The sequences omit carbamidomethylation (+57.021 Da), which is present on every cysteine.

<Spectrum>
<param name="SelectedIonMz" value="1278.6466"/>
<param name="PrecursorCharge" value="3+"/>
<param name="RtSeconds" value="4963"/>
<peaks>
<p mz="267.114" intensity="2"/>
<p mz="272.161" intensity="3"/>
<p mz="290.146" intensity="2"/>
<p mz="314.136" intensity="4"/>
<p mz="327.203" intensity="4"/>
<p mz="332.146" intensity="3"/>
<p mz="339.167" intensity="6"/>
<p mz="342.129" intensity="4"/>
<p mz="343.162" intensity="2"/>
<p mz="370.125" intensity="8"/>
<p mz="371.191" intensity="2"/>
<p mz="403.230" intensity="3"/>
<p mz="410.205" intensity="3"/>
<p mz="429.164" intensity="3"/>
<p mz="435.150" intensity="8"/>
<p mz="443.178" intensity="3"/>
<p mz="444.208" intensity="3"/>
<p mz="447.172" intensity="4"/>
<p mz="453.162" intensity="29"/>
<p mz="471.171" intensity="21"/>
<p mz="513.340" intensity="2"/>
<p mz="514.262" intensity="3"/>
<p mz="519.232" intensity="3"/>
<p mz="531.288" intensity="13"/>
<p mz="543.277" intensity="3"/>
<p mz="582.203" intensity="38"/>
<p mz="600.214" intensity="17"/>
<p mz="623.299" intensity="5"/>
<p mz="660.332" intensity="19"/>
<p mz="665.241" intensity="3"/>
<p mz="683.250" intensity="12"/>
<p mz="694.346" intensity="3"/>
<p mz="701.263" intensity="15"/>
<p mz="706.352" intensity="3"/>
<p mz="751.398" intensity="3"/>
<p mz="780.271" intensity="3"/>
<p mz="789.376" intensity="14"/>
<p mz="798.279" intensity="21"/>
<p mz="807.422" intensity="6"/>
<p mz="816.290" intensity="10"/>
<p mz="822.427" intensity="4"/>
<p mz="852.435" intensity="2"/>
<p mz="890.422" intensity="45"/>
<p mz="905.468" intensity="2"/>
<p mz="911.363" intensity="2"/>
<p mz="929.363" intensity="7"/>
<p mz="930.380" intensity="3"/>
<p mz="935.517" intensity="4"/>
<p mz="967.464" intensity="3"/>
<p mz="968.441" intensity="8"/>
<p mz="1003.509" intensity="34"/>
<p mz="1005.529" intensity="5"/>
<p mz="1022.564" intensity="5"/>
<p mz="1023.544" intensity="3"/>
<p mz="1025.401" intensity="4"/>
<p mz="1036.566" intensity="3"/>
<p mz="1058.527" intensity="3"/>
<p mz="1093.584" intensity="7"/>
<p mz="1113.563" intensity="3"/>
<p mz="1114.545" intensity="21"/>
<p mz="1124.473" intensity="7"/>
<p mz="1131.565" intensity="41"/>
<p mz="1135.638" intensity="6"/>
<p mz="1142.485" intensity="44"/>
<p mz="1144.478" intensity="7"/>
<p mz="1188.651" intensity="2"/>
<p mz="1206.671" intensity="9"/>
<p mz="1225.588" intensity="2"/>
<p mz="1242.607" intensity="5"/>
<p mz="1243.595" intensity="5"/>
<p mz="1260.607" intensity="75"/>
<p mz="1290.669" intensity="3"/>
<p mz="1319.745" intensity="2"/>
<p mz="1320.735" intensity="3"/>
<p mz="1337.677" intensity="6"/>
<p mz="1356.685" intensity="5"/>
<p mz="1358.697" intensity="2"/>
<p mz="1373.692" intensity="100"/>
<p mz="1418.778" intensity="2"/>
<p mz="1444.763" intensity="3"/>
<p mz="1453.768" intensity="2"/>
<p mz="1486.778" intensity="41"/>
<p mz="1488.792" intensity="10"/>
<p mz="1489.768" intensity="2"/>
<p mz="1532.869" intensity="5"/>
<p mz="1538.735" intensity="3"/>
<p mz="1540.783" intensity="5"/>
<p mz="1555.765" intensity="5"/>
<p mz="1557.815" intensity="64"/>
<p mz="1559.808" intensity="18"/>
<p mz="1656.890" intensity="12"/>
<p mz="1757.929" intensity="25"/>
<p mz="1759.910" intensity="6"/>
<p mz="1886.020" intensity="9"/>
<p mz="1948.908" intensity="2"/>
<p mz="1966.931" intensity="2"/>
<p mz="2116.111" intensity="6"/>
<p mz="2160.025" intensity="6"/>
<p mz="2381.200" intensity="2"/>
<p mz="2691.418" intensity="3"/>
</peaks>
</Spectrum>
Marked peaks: y11+ 1373.692, y10+ 1260.607, y13+ 1557.815, y7+ 890.422, b10+ 1142.485, y12+ 1486.778, y9+ 1131.565, b5-H2O+ 582.203, y8+ 1003.509, b4-H2O+ 453.162, y15+ 1757.929, b4+ 471.171, b7-H2O+ 798.279, y9-NH3+ 1114.545, y5+ 660.332, b5+ 600.214, b6+ 701.263, y6+ 789.376, y4+ 531.288, y14+ 1656.890, b6-H2O+ 683.250, b7+ 816.290, y16+ 1886.020, b3+ 370.125, b10-H2O+ 1124.473, y18+ 2116.111, b19-H2O+ 2160.025, y10-H2O+ 1242.607, y13-NH3+ 1540.783, int. LNV 327.203, a3+ 342.129, b9-H2O+ 1025.401, int. TETD 447.172, int. TET-H2O 314.136, y4-NH3+ 514.262, int. TDLN 444.208, y9-H2O+ 1113.563, int. TET 332.146, y25-NH3++ 1444.763, y3+ 403.230, a4+ 443.178, int. TVA 272.161, b14-NH3+ 1538.735, int. DLN 343.162, b8-H2O+ 911.363, b17+ 1948.908, y2+ 290.146, int. LEQ 371.191
Plausible peptides:
1) (pyro)-QEETETDLNVLAKTYTEKTVAILEQLTEEQLDR (prob. 99%)
Monoisotopic mass: 3832.9106 Da
Mass error: +1.9 ppm
Share of listed intensity explained: 78%
Cleavages seen: 22 of 32
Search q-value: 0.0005
Order not fixed by the main ion series: Q1-E3, L8-V10, L11-Y15, T16-E17, D32-R33

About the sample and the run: Proteomics-type runs of Bacillus samples. Sample conditions: organism: Bacillus sp. The digestion used trypsin.